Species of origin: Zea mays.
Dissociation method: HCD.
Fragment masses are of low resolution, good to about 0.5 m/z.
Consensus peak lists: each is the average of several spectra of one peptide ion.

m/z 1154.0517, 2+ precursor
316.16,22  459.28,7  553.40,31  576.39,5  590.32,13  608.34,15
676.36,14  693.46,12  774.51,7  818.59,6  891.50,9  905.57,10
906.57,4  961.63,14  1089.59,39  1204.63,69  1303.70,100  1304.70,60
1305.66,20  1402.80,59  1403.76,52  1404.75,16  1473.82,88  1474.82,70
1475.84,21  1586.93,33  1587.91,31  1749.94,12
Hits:
1) LEGEEYLAVVDEFMEAVHAR	90%
Modifications: none
Chemical formula: C102H155N25O34S
Cleavages seen: 8 of 19
Order not fixed by the main ion series: L1-E5, E12-E15, A16-R20
Fragment matches:
mz,ion
553.40,y5
1089.59,y9
1204.63,y10
1303.70,y11
1402.80,y12
1473.82,y13
1586.93,y14
1749.94,y15
905.57,b8
906.57,b8 isotope
1304.70,y11 isotope
1403.76,y12 isotope
1474.82,y13 isotope
1587.91,y14 isotope